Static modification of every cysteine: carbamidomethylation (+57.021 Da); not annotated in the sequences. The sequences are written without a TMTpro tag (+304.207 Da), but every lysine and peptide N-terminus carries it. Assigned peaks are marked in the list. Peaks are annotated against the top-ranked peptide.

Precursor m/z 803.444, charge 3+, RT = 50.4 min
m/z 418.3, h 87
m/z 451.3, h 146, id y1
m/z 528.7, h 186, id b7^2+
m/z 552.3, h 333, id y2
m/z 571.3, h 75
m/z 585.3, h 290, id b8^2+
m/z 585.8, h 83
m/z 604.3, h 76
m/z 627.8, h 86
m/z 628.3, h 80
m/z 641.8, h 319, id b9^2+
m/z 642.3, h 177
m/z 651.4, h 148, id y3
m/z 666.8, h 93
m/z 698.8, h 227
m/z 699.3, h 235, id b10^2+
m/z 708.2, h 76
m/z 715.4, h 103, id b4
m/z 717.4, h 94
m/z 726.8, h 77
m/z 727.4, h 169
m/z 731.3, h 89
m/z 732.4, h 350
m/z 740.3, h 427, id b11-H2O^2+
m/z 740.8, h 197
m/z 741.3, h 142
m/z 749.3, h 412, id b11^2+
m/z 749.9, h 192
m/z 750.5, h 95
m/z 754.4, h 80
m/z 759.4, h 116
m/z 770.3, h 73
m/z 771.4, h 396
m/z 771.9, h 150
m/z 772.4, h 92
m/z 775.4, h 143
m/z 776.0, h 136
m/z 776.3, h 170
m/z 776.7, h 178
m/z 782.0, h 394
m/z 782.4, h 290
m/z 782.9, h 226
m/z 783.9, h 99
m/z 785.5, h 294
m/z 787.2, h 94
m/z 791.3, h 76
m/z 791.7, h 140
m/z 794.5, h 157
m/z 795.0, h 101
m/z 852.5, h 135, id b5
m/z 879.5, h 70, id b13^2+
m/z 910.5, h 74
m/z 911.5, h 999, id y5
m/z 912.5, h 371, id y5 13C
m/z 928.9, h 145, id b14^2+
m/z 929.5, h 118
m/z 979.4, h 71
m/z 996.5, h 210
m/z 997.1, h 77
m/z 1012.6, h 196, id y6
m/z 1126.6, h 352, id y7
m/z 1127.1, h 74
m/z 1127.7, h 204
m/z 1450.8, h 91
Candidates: {"QGPQHGM[Oxidation]LINTPYVTK": "99%"}
Elemental formula: C95[13C]14H176N24[15N]4O30S
Calculated mass: 2407.3179 Da
Matched intensity: 42%
Cleavages seen: 10 of 15
Species: Homo sapiens
Observed mass: 2407.310 Da

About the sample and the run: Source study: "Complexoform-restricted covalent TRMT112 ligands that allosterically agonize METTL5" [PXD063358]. This sample is of Homo sapiens origin. Recorded for this sample: strain: Ramos; material: cells; extract: streptavidin enrichment of probe-labelled proteins (protein-directed ABPP); method: TMT multiplex, MS3, Orbitrap; multiplexed conditions: DMSO or competitors FWG-1A, FWG-1B, FWG-2A, FWG-2B (50 µM, 3 h) followed by alkyne probes FWG-3A, FWG-3B, FWG-4A, FWG-4B (10 µM, 1 h); fraction: 09. Cleaved with trypsin. Precursor fragmentation: CID. Expect fragment mass errors of up to 0.5 m/z.